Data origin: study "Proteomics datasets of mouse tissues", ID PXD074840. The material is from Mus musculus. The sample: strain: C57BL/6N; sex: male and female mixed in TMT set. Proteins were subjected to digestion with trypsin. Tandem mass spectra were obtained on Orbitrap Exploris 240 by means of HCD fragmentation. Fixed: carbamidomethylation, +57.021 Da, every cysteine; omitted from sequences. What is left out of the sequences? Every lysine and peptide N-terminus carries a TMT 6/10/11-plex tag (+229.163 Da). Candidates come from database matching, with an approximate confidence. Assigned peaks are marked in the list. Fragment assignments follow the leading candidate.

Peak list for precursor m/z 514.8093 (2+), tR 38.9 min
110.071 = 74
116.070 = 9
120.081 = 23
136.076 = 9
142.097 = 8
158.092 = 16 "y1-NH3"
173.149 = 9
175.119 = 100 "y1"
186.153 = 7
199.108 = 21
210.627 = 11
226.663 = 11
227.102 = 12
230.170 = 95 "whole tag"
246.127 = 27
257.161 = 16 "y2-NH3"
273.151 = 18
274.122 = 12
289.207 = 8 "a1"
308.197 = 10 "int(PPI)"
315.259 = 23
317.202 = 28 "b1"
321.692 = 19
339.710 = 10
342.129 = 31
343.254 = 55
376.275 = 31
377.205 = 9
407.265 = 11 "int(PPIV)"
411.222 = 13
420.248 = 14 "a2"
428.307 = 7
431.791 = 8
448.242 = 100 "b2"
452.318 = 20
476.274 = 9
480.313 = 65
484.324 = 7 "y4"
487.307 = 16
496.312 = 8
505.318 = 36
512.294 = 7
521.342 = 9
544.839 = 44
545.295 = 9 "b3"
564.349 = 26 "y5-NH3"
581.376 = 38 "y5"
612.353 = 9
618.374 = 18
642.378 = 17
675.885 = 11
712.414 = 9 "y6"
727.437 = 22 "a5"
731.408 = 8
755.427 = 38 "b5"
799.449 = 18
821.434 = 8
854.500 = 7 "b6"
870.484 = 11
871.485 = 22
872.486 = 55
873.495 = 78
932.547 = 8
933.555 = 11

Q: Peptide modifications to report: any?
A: Nope.

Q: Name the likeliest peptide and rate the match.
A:
1) SMPPIVR: confident, 98%

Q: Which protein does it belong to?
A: Alpha-1-antitrypsin 1-4 (Serpina1d, Q00897), residues 378 to 384; the same sequence is also encoded elsewhere (other genes: 1).

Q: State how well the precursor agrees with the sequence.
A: m/z calculated: 514.8098. Resulting error: -1.0 ppm.

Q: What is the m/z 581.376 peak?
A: The identity of the m/z 581.376 peak is y5: the last 5 residues (PPIVR), charge 1+.